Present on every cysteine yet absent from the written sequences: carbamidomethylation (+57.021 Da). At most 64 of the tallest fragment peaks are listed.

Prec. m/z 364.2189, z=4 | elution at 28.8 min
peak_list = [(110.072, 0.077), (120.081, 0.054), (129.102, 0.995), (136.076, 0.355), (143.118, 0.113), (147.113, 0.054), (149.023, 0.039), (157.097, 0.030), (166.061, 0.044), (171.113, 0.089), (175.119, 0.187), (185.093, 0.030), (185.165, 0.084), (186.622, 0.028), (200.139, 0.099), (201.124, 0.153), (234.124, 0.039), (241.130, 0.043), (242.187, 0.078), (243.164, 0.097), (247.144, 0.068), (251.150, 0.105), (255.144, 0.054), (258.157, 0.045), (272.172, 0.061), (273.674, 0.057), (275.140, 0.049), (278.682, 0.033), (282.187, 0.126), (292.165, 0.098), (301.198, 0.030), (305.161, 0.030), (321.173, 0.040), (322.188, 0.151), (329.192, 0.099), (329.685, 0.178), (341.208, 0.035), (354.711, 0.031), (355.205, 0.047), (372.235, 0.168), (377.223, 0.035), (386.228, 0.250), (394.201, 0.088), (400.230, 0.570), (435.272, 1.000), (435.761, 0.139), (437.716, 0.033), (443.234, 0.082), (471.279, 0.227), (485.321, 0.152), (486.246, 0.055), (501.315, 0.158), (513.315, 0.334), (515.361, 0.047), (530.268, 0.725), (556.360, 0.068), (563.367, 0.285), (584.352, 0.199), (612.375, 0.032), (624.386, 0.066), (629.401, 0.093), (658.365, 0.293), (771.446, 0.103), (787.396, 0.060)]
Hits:
#1 TRAALAVLKSGNPR - confident
PTMs: none | Formula: C62H112N22O18 | Mass error: -4.1 ppm | Backbone bonds with an ion: 11 of 13 | Species: Homo sapiens
Explained peaks: y1 (175.119) | y2 (272.172) | y4 (443.234) | y5 (530.268) | y6 (658.365) | y6²⁺ (329.685) | y7 (771.446) | y7²⁺ (386.228) | y8²⁺ (435.761) | y9²⁺ (471.279) | b2 (258.157) | b3 (329.192) | b4 (400.230) | b5 (513.315) | b6 (584.352) | y2-NH3 (255.144) | y6-NH3²⁺ (321.173) | y7-H2O²⁺ (377.223) | b2-NH3 (241.130) | a3 (301.198) | a4 (372.235) | a5 (485.321) | a6 (556.360)

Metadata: The sample analysed here came from Homo sapiens. Peptides were produced with trypsin as the protease. These are HCD spectra.